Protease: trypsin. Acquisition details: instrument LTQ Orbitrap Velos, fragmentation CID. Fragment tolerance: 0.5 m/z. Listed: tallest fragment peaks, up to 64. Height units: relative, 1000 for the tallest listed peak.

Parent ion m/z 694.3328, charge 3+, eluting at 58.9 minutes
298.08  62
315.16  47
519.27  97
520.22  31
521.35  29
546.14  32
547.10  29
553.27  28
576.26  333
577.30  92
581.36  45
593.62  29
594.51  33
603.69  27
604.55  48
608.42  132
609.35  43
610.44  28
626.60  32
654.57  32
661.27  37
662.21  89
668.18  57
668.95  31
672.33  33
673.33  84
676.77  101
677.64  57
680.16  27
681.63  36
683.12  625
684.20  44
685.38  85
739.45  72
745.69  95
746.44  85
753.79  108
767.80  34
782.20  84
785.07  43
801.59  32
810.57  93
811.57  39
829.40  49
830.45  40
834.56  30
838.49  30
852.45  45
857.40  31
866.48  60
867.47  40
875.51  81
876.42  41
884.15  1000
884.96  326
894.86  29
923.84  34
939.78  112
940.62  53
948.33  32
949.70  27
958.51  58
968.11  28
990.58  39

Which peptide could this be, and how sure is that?
#1 WQFEKFPGADEGLGPQM(ox)K, probability 0.99

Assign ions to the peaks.
| m/z | ion |
|---|---|
| 315.16 | b2 |
| 519.27 | y4 |
| 520.22 | y4+i |
| 576.26 | y5 |
| 577.30 | y5+i |
| 608.42 | y12(2+) |
| 745.69 | y14(2+) |
| 746.44 | y7 |
| 753.79 | b13(2+) |
| 782.20 | b14(2+) |
| 810.57 | y15(2+) |
| 866.48 | b6 |
| 867.47 | b6+i |
| 875.51 | y8 |
| 876.42 | y8+i |
| 884.15 | y16(2+) |
| 968.11 | b17(2+) |
| 990.58 | y9 |

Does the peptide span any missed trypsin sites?
Total missed: 1 (after K5).

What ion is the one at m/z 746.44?
m/z 746.44 is due to y7, that is, the last 7 residues (GLGPQMK), charge 1+.

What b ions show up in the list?
b2, b6, b13, b14 and b17.